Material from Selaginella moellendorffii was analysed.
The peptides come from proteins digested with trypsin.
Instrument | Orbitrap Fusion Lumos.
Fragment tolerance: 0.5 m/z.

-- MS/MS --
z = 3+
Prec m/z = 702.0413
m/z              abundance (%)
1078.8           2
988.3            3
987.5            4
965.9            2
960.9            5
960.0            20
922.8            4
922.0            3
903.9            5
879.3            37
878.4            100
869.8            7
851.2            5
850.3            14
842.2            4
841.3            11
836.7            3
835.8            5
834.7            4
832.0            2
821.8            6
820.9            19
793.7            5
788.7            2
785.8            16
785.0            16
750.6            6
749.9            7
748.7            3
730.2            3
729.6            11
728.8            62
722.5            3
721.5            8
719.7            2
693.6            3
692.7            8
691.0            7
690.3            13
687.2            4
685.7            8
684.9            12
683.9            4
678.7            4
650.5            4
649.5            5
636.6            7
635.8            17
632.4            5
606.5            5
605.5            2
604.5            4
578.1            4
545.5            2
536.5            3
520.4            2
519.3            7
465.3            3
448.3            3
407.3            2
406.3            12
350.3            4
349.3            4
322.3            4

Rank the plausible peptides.
WYDAISVDRPILQELASK, 0.99

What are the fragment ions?
- 578.1: y10^2+
- 635.8: y11^2+
- 684.9: y12^2+
- 728.8: y13^2+
- 785.0: y14^2+
- 820.9: y15^2+
- 878.4: y16^2+
- 960.0: y17^2+

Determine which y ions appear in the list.
y10, y11, y12, y13, y14, y15, y16 and y17.

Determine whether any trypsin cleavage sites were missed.
Count: 0.

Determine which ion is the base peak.
The peak at m/z 878.4 is assigned to y16^2+, which represents the last 16 residues (DAISVDRPILQELASK), charge 2+.